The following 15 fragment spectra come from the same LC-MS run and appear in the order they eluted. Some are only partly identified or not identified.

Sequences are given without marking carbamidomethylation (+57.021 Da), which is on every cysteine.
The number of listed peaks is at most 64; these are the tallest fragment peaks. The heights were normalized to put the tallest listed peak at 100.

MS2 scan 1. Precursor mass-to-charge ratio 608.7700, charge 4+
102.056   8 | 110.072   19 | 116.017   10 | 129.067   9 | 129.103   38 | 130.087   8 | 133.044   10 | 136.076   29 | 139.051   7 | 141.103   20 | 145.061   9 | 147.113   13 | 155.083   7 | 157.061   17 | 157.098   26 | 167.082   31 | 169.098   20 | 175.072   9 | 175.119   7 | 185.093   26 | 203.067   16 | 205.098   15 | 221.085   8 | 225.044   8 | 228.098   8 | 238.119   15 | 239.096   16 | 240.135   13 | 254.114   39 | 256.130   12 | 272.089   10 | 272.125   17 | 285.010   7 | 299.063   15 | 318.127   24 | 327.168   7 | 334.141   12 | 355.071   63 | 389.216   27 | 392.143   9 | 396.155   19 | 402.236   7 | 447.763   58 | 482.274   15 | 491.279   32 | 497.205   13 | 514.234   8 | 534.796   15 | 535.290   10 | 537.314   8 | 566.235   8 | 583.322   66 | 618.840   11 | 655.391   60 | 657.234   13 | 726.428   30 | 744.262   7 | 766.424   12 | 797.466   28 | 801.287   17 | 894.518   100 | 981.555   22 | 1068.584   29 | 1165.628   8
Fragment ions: 147.113 is y1 +K | 402.236 is y4 +PAS | 655.391 is y6 +PR | 726.428 is y7 +A | 797.466 is y8 +A | 894.518 is y9 +P | 447.763 is y9²⁺ | 981.555 is y10 +S | 491.279 is y10²⁺ | 1068.584 is y11 +S | 534.796 is y11²⁺ | 1165.628 is y12 +P | 583.322 is y12²⁺ | 389.216 is y12³⁺ | 618.840 is y13²⁺ +A | 129.103 is y1-H2O | 130.087 is y1-NH3 | 482.274 is y10-H2O²⁺ | 141.103 is int AP-CO | 145.061 is int SG | 157.061 is int SS-H2O | 157.098 is int PS-CO | 167.082 is int PS-H2O | 169.098 is int AP | 175.072 is int SS | 185.093 is int PS | 203.067 is int SD | 238.119 is int APS-H2O | 240.135 is int PAA | 254.114 is int PSS-H2O | 256.130 is int APS | 272.125 is int PSS | 327.168 is int SPAA | 133.044 is immonium C(cam) | 136.076 is immonium Y
Leading candidate: [+42.0106]-M[+15.9949]SYYCSGSSDAPSSPAAPRPASK
Assignment confidence: 0.90
Cleavages seen: 10 of 22 | Organism: Homo sapiens | Measured neutral mass: 2431.051 Da

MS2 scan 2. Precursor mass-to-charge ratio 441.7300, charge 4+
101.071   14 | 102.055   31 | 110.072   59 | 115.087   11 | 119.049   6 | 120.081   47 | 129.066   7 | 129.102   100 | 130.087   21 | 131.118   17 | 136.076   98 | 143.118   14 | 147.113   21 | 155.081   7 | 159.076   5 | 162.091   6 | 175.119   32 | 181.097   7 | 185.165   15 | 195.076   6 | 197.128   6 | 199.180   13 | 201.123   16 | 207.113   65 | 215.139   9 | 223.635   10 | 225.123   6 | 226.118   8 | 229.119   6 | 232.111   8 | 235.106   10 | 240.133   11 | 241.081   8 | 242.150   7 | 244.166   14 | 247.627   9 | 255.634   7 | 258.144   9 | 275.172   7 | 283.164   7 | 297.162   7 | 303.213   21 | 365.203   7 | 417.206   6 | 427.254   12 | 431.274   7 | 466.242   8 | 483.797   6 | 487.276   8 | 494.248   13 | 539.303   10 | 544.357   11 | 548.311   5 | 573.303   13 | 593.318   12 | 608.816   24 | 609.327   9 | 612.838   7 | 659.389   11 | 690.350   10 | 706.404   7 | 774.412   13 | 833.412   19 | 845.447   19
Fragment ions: 175.119 is y1 +R | 303.213 is y2 +K | 431.274 is y3 +Q | 544.357 is y4 +I | 659.389 is y5 +D | 774.412 is y6 +D | 845.447 is y7 +A | 487.276 is y8²⁺ +K | 573.303 is y10²⁺ +GD | 608.816 is y11²⁺ +A | 690.350 is y12²⁺ +Y | 242.150 is b2 +LQ | 225.123 is b2-NH3 | 101.071 is immonium Q | 136.076 is immonium Y
Leading candidate: LQAAYAGDKADDIQKR with an M+1 precursor
Assignment confidence: 0.80
Next best: LQ[+0.9840]AAYAGDKADDIQKR 0.10
Deamidation and a 13C precursor both add about 1 Da.
Organism: Homo sapiens | Measured neutral mass: 1762.891 Da (M+1 peak)

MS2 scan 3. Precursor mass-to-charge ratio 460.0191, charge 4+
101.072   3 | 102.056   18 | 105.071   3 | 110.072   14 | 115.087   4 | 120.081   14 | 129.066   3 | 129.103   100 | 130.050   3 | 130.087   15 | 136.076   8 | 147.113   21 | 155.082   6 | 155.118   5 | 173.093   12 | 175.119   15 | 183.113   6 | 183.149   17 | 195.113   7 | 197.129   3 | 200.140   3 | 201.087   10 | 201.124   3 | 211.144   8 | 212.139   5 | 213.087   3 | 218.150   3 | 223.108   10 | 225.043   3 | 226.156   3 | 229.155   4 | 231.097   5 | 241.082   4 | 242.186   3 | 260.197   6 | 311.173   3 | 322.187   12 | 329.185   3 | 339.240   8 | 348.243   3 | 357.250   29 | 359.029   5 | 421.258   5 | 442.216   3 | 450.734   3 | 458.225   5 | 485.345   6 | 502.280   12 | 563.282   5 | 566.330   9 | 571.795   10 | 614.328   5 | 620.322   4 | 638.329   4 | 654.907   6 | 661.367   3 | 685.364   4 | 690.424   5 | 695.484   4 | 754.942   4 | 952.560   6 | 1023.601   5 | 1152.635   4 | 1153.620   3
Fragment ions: 147.113 is y1 +K | 260.197 is y2 +L | 357.250 is y3 +P | 485.345 is y4 +K | 695.484 is y6 +PL | 348.243 is y6²⁺ | 654.907 is y12²⁺ | 690.424 is y13²⁺ +A | 754.942 is y14²⁺ +E | 200.140 is b2 +KA | 329.185 is b3 +E | 458.225 is b4 +E | 450.734 is b9²⁺ | 571.795 is b11²⁺ +LE | 620.322 is b12²⁺ +P | 129.103 is y1-H2O | 130.087 is y1-NH3 | 242.186 is y2-H2O | 339.240 is y3-H2O | 183.113 is b2-NH3 | 311.173 is b3-H2O | 442.216 is b9-NH3²⁺ | 563.282 is b11-NH3²⁺ | 102.056 is immonium E
Leading candidate: KAEEAGGTRLEPLKPLK
Assignment confidence: 0.99
Cleavages seen: 11 of 16 | Organism: Homo sapiens | Measured neutral mass: 1836.047 Da

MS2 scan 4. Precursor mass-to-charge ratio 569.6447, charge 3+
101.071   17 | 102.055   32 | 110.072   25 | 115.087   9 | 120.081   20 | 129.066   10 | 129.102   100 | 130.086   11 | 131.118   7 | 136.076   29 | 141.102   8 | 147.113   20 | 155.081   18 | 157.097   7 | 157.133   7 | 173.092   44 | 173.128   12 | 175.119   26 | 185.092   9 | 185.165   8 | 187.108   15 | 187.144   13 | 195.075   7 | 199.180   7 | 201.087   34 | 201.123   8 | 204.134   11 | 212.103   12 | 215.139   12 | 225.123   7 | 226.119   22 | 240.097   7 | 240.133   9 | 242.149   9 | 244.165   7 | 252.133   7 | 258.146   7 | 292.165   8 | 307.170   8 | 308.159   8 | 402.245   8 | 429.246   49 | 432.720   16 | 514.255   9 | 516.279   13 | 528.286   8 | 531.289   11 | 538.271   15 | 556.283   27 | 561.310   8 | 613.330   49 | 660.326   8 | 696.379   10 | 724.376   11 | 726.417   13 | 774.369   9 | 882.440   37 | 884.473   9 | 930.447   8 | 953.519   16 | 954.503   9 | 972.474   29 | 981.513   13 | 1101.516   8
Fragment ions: 147.113 is y1 +K | 204.134 is y2 +G | 429.246 is y4 +PQ | 516.279 is y5 +S | 613.330 is y6 +P | 307.170 is y6²⁺ | 726.417 is y7 +L | 556.283 is b6 | 724.376 is b8 +PA | 882.440 is b10 +TG | 981.513 is b11 +V | 129.102 is y1-H2O | 130.086 is y1-NH3 | 187.108 is y2-NH3 | 538.271 is b6-H2O | 432.720 is b10-H2O²⁺ | 528.286 is a6 | 696.379 is a8 | 953.519 is a11 | 226.119 is int GAP | 240.133 is int TGV-H2O | 258.146 is int TGV | 101.071 is immonium Q
Leading candidate: RGAPSSPATGVLPSPQGK
Assignment confidence: 0.99
Cleavages seen: 9 of 17 | Organism: Homo sapiens | Measured neutral mass: 1705.912 Da

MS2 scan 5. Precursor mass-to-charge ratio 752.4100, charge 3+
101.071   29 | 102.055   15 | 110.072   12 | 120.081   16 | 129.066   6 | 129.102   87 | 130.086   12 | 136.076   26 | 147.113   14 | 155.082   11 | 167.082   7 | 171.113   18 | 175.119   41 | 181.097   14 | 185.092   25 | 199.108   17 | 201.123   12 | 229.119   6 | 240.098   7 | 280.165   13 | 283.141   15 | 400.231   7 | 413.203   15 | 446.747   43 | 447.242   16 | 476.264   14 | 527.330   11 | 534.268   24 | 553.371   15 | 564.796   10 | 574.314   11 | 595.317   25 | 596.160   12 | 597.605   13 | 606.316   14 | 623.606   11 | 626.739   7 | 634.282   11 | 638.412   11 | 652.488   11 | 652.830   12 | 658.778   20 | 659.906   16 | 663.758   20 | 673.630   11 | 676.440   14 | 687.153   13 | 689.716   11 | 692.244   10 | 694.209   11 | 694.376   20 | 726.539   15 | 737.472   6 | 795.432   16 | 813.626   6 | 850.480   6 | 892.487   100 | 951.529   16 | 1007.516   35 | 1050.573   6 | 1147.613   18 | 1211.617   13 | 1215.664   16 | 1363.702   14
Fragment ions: 175.119 is y1 +R | 595.317 is y4 +KYE | 694.376 is y5 +V | 795.432 is y6 +T | 892.487 is y7 +P | 446.747 is y7²⁺ | 1007.516 is y8 +D | 527.330 is b4 | 850.480 is b7 +PPE | 951.529 is b8 +T | 476.264 is b8²⁺ | 1363.702 is b12 | 413.203 is int PTVD | 102.055 is immonium E | 136.076 is immonium Y
Leading candidate: KLERPPETPTVDPTVKYER
Assignment confidence: 0.99
Cleavages seen: 9 of 18 | Organism: Homo sapiens | Measured neutral mass: 2254.208 Da

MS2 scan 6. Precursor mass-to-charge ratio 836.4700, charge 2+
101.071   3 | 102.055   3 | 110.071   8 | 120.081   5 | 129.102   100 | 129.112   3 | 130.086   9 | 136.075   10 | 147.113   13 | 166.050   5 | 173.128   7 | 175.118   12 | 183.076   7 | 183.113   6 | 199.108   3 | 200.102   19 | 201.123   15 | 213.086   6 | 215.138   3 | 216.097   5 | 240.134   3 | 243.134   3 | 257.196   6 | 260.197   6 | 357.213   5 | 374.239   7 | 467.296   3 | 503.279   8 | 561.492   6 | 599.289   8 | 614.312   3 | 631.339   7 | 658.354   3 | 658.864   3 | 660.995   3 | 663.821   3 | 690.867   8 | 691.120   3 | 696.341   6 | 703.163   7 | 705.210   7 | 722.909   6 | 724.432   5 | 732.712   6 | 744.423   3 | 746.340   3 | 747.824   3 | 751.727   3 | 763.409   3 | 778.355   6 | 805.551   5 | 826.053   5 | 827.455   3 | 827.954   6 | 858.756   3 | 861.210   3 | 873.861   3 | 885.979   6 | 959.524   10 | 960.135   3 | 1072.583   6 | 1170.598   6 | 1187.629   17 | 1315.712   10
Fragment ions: 147.113 is y1 +K | 260.197 is y2 +L | 374.239 is y3 +N | 503.279 is y4 +E | 631.339 is y5 +Q | 744.423 is y6 +L | 959.524 is y8 +SQ | 1072.583 is y9 +L | 1187.629 is y10 +D | 1315.712 is y11 +K | 658.354 is y11²⁺ | 357.213 is b3 +EVK | 763.409 is b13²⁺ | 129.102 is y1-H2O | 130.086 is y1-NH3 | 614.312 is y5-NH3 | 1170.598 is y10-NH3 | 467.296 is b4-H2O | 102.055 is a1 | 201.123 is a2 | 827.455 is precursor-H2O²⁺ | 827.954 is precursor-NH3²⁺ | 101.071 is immonium Q
Leading candidate: EVKKDLSQLQENLK
Assignment confidence: 0.99
Cleavages seen: 10 of 13 | Organism: Homo sapiens | Measured neutral mass: 1670.925 Da

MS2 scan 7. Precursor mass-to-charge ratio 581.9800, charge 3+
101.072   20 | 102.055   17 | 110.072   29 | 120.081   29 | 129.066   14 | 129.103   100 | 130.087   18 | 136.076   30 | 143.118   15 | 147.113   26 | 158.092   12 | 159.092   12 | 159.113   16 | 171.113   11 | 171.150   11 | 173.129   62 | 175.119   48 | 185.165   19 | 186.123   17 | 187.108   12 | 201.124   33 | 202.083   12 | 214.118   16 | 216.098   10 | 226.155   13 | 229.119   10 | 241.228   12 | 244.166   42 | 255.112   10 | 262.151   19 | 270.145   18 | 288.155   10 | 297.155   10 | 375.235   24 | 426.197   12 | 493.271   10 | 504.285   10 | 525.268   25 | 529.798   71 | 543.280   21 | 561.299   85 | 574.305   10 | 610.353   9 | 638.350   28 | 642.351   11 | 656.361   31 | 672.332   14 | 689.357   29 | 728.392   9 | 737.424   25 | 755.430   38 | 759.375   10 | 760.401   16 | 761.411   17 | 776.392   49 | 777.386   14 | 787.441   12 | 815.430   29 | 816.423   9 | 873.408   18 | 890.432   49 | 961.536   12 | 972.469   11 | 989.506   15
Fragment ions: 175.119 is y1 +R | 262.151 is y2 +S | 375.235 is y3 +I | 561.299 is y5 +GE | 689.357 is y6 +Q | 776.392 is y7 +S | 890.432 is y8 +N | 989.506 is y9 +V | 543.280 is b5 | 656.361 is b6 +L | 755.430 is b7 +V | 158.092 is y1-NH3 | 672.332 is y6-NH3 | 873.408 is y8-NH3 | 972.469 is y9-NH3 | 642.351 is y12-NH3²⁺ | 297.155 is b3-H2O | 426.197 is b4-H2O | 525.268 is b5-H2O | 638.350 is b6-H2O | 737.424 is b7-H2O | 102.055 is a1 | 173.129 is int IS-CO | 186.123 is int GK | 201.124 is int IS | 202.083 is int NS | 214.118 is int VN | 216.098 is int SQ | 229.119 is int EV | 101.072 is immonium Q
Leading candidate: EGKEVLVVNSQGEISR
Assignment confidence: 0.99
Cleavages seen: 10 of 15 | Organism: Homo sapiens | Measured neutral mass: 1742.918 Da

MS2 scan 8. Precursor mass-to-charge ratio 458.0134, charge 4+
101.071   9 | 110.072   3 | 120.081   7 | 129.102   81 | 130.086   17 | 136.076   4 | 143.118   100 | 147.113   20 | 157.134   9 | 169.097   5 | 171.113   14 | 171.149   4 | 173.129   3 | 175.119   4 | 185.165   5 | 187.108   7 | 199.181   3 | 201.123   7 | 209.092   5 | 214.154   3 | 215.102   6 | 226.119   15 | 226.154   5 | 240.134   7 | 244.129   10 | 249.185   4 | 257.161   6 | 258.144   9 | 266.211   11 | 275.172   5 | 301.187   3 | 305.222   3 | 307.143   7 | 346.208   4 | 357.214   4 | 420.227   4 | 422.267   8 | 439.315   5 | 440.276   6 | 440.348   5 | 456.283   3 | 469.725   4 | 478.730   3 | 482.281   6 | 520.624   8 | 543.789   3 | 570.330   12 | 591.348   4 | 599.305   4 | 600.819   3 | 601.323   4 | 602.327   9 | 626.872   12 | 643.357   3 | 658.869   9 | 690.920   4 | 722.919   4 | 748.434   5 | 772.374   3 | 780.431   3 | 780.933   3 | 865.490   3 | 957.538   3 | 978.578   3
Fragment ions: 147.113 is y1 +K | 275.172 is y2 +Q | 346.208 is y3 +A | 957.538 is y8 | 602.327 is y10²⁺ +M[+15.9949]V | 658.869 is y11²⁺ +I | 722.919 is y12²⁺ +K | 482.281 is y12³⁺ | 780.431 is y13²⁺ +D | 520.624 is y13³⁺ | 171.113 is b2 +GL | 129.102 is y1-H2O | 130.086 is y1-NH3 | 257.161 is y2-H2O | 258.144 is y2-NH3 | 570.330 is y10-CH4SO²⁺ | 626.872 is y11-CH4SO²⁺ | 690.920 is y12-CH4SO²⁺ | 748.434 is y13-CH4SO²⁺ | 143.118 is a2 | 357.214 is int DKI | 456.283 is int LVDK | 101.071 is immonium Q | 780.933 is y13²⁺ isotope
Leading candidate: GLVDKIM[+15.9949]VDRINLAQK
Assignment confidence: 0.99
Cleavages seen: 9 of 15 | Organism: Homo sapiens | Measured neutral mass: 1828.024 Da

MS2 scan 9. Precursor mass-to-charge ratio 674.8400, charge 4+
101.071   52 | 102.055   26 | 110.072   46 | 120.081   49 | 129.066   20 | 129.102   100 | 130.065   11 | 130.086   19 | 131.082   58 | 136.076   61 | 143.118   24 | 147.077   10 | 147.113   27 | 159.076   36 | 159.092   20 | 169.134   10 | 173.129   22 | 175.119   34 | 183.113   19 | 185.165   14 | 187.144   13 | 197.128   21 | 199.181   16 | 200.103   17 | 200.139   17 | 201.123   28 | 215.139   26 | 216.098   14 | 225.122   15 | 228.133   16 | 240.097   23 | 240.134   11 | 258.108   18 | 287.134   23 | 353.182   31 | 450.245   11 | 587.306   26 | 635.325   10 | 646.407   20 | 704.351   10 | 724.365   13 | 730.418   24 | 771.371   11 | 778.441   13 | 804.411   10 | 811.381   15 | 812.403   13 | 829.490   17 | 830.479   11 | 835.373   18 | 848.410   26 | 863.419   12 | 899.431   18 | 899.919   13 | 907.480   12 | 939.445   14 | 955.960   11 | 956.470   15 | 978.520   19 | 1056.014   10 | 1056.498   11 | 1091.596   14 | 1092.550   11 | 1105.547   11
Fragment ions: 175.119 is y1 +R | 450.245 is y3 +QF | 587.306 is y4 +H | 724.365 is y5 +H | 811.381 is y6 +S | 939.445 is y7 +Q | 835.373 is y13²⁺ | 899.431 is y14²⁺ +K | 955.960 is y15²⁺ +L | 1056.014 is y17²⁺ +SL | 704.351 is y17³⁺ | 159.076 is b2 +SA | 287.134 is b3 +Q | 131.082 is a2 | 101.071 is immonium Q | 102.055 is immonium E | 110.072 is immonium H | 120.081 is immonium F | 159.092 is immonium W
Leading candidate: SAQVAQSLLKEEASWQQSHHQFR with an M+1 precursor
Assignment confidence: 0.90
Cleavages seen: 12 of 22 | Organism: Homo sapiens | Measured neutral mass: 2695.331 Da (M+1 peak)

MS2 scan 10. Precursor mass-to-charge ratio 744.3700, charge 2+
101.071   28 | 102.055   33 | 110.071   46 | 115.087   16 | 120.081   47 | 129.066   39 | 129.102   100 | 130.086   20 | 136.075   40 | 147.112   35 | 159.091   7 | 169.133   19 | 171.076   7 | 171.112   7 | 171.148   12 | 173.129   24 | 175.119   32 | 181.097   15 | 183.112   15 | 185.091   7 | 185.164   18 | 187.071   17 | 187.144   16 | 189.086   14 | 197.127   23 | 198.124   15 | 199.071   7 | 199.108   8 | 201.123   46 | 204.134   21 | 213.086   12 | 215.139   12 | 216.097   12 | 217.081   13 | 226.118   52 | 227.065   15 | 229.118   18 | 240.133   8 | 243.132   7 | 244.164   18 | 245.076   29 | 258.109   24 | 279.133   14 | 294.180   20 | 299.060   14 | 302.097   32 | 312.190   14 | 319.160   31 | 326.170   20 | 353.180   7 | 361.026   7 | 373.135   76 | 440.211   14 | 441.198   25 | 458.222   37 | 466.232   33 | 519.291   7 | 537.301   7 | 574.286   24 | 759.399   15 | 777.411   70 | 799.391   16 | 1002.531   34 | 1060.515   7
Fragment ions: 147.112 is y1 +K | 204.134 is y2 +G | 319.160 is y3 +N[+0.9840] | 466.232 is y4 +F | 777.411 is y7 +PTI | 1002.531 is y9 +PQ | 129.066 is b2 +AG | 258.109 is b3 +E | 373.135 is b4 +D | 129.102 is y1-H2O | 130.086 is y1-NH3 | 759.399 is y7-H2O | 101.071 is a2 | 294.180 is int PTI-H2O | 302.097 is int GED | 312.190 is int PTI | 326.170 is int DIP | 537.301 is int PQPTI | 574.286 is int PTIFN[+0.9840] | 102.055 is immonium E | 120.081 is immonium F
Leading candidate: AGEDIPQPTIFN[+0.9840]GK
Assignment confidence: 0.99
Cleavages seen: 9 of 13 | Organism: Homo sapiens | Measured neutral mass: 1486.725 Da

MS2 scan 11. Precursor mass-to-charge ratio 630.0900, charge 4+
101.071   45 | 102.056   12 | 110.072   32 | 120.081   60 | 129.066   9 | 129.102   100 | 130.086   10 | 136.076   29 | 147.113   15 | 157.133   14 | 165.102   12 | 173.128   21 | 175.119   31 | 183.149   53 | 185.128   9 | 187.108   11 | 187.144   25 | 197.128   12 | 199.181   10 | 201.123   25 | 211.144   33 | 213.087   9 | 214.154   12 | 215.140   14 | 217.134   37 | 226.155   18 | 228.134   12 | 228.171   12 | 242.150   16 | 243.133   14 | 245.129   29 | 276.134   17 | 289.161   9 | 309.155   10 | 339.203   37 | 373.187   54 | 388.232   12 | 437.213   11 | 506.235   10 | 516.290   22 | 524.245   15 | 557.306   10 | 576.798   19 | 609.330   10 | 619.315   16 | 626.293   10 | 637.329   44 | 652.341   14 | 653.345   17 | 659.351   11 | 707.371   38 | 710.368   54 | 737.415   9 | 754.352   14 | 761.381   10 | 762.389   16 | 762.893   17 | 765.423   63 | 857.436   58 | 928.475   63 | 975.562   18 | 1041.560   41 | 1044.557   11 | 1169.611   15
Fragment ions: 175.119 is y1 +R | 289.161 is y2 +N | 388.232 is y3 +V | 516.290 is y4 +Q | 653.345 is y5 +H | 710.368 is y6 +G | 857.436 is y7 +F | 928.475 is y8 +A | 1041.560 is y9 +L | 1169.611 is y10 +Q | 707.371 is y12²⁺ +PF | 226.155 is b2 +KP | 652.341 is b6 | 765.423 is b7 +L | 975.562 is b9 +PL | 576.798 is y10-NH3²⁺ | 276.134 is int AFG | 309.155 is int PPN | 373.187 is int PFQ | 437.213 is int PPNQ | 524.245 is int PPNQS | 557.306 is int PFQLA | 637.329 is int PPNQSL | 101.071 is immonium Q | 110.072 is immonium H | 120.081 is immonium F
Leading candidate: KPPNQSLPLQ[+0.9840]PFQLAFGHQVNR
Assignment confidence: 0.85
Next best: KPPNQSLPLQPFQLAFGHQVNR with an M+1 precursor 0.10
Deamidation and a 13C precursor both add about 1 Da.
Cleavages seen: 15 of 21 | Organism: Homo sapiens | Measured neutral mass: 2516.331 Da

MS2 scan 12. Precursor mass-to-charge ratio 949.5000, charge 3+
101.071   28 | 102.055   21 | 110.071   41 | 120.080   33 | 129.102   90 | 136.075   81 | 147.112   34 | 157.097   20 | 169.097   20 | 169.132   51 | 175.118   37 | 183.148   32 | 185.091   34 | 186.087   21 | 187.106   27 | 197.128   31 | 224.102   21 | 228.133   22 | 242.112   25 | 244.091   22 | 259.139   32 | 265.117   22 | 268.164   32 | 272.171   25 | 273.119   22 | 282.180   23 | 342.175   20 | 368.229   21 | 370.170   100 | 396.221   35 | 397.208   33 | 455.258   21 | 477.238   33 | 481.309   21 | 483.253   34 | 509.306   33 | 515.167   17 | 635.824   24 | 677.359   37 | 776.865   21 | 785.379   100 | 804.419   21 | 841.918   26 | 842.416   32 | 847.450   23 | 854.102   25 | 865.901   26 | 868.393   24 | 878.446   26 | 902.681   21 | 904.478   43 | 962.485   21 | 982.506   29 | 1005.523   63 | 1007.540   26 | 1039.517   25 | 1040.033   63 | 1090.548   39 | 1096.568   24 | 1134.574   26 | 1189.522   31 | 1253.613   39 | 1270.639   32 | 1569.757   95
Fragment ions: 175.118 is y1 +R | 477.238 is y5 | 677.359 is y7 +SI | 847.450 is y9 +GL | 904.478 is y10 +G | 1005.523 is y11 +T | 1270.639 is y13 +HQ | 635.824 is y13²⁺ | 1569.757 is y16 +PSD | 785.379 is y16²⁺ | 841.918 is y17²⁺ +L | 982.506 is y20²⁺ +PIA | 1039.517 is y22²⁺ +GG | 854.102 is y27³⁺ | 187.106 is b2 +VS | 1253.613 is y13-NH3 | 776.865 is y16-NH3²⁺ | 169.097 is b2-H2O | 268.164 is b3-H2O | 962.485 is b11-NH3 | 224.102 is int PSG-H2O | 228.133 is int IGG | 242.112 is int PSG | 273.119 is int SGQ | 282.180 is int PIA | 370.170 is int PSGQ | 483.253 is int PSGQI | 101.071 is immonium Q | 110.071 is immonium H | 842.416 is y17²⁺ isotope
Leading candidate: VSVPSGQIGGPIALPSDHQTGGLSIGASSR with an M+1 precursor
Assignment confidence: 0.90
Cleavages seen: 13 of 29 | Organism: Homo sapiens | Measured neutral mass: 2845.478 Da (M+1 peak)

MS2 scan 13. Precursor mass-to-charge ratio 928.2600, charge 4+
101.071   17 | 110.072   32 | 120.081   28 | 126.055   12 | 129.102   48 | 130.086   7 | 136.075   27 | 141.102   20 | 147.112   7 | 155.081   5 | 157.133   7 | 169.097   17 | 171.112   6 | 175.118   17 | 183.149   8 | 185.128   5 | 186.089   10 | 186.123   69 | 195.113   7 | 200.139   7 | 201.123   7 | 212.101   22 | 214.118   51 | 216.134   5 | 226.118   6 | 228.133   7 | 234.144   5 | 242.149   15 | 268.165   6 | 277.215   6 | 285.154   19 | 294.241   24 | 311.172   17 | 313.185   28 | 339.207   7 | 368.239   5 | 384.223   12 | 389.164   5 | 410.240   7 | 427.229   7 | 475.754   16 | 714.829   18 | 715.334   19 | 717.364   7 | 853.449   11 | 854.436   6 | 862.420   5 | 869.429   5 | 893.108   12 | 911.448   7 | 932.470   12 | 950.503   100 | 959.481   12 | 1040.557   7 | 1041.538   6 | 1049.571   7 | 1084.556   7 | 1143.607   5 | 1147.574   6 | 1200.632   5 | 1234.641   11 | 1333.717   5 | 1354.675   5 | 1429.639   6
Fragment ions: 147.112 is y1 +K | 234.144 is y2 +S | 853.449 is y8 | 285.154 is y8³⁺ | 950.503 is y9 +P | 475.754 is y9²⁺ | 1049.571 is y10 +V | 1234.641 is y12 +GQ | 1333.717 is y13 +V | 214.118 is b2 +NV | 313.185 is b3 +V | 427.229 is b4 +N | 129.102 is y1-H2O | 130.086 is y1-NH3 | 216.134 is y2-H2O | 186.123 is a2 | 141.102 is int PA-CO | 155.081 is int PG | 169.097 is int PA | 171.112 is int LG | 195.113 is int PP | 200.139 is int NL-CO | 201.123 is int IS | 212.101 is int PN | 226.118 is int APG | 228.133 is int NL | 311.172 is int PNV | 384.223 is int VNLG | 410.240 is int PNVV | 101.071 is immonium Q | 110.072 is immonium H | 136.075 is immonium Y
Leading candidate: NVVNLGNLVIESKPAPGYTPNVVVGQVPPGTNHISK with an M+1 precursor
Assignment confidence: 0.85
Next best: anything else 0.15
Cleavages seen: 10 of 35 | Organism: Homo sapiens | Measured neutral mass: 3709.011 Da (M+1 peak)

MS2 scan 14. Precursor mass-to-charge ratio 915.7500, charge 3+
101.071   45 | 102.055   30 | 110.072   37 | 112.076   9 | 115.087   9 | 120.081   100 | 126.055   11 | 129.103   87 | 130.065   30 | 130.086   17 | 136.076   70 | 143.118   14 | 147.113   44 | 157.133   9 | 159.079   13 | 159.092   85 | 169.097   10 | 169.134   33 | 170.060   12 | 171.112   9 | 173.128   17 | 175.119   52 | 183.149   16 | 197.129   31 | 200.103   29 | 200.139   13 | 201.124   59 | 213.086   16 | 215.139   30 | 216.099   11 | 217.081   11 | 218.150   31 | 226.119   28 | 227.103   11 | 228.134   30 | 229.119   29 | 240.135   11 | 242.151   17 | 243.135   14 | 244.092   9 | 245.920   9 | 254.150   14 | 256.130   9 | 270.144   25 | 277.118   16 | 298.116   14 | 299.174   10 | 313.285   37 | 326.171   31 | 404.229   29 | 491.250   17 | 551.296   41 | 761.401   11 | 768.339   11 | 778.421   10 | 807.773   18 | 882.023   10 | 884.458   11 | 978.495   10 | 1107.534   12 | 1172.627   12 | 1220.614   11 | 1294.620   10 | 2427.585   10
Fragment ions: 147.113 is y1 +K | 218.150 is y2 +A | 404.229 is y3 +W | 551.296 is y4 +F | 778.421 is y6 +QV | 978.495 is y8 +EA | 1107.534 is y9 +E | 1220.614 is y10 +L | 129.103 is y1-H2O | 130.086 is y1-NH3 | 200.139 is y2-H2O | 201.124 is y2-NH3 | 761.401 is y6-NH3 | 101.071 is a1 | 102.055 is immonium E | 120.081 is immonium F | 136.076 is immonium Y | 159.092 is immonium W
Leading candidate: QYNSVSCGVSEWQLEEAQVFWAK
Assignment confidence: 0.90
Cleavages seen: 8 of 22 | Organism: Homo sapiens | Measured neutral mass: 2744.228 Da

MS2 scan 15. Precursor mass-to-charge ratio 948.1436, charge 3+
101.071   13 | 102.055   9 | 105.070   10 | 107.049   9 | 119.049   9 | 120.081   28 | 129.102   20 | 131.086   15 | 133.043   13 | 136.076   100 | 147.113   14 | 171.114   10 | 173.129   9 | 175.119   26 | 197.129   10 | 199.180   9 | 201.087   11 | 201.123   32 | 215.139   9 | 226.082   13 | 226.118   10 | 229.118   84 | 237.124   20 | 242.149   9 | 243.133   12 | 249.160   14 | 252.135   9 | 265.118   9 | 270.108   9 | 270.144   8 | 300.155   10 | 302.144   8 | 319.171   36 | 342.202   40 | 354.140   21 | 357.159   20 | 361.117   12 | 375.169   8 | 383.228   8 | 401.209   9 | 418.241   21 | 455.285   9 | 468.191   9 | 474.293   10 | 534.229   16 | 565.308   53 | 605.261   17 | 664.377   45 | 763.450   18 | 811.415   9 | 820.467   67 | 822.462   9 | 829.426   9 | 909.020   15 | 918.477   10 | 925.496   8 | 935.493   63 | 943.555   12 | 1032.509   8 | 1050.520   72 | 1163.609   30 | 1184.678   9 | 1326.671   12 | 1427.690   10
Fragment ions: 175.119 is y1 +R | 319.171 is y3 +GS | 418.241 is y4 +V | 565.308 is y5 +F | 664.377 is y6 +V | 763.450 is y7 +V | 820.467 is y8 +G | 935.493 is y9 +N[+0.9840] | 1050.520 is y10 +D | 1163.609 is y11 +L | 1326.671 is y12 +Y | 229.118 is b2 +VE | 342.202 is b3 +L | 455.285 is b4 +L | 829.426 is b8 | 302.144 is y3-NH3 | 401.209 is y4-NH3 | 918.477 is y9-NH3 | 1032.509 is y10-H2O | 811.415 is b8-H2O | 201.123 is a2 | 171.114 is int LG | 197.129 is int LT-H2O | 201.087 is int AE | 215.139 is int LT | 237.124 is int TY-CO | 243.133 is int EL | 265.118 is int TY | 300.155 is int LGE | 357.159 is int CLT-H2O | 361.117 is int AEC | 375.169 is int CLT | 102.055 is immonium E | 120.081 is immonium F | 133.043 is immonium C(cam) | 136.076 is immonium Y
Leading candidate: VELLGETSIAECLTYLDN[+0.9840]GVVFVGSR
Assignment confidence: 0.99
Cleavages seen: 15 of 25 | Organism: Homo sapiens | Measured neutral mass: 2841.409 Da

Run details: Sample: Homo sapiens. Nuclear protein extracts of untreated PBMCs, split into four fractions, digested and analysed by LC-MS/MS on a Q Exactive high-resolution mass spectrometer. Recorded for this sample: material: peripheral blood mononuclear cells; treatment: untreated control; extract: nuclear proteins; method: Q Exactive LC-MS/MS. Peptides were generated by digestion with trypsin. Tandem mass spectra were obtained by HCD.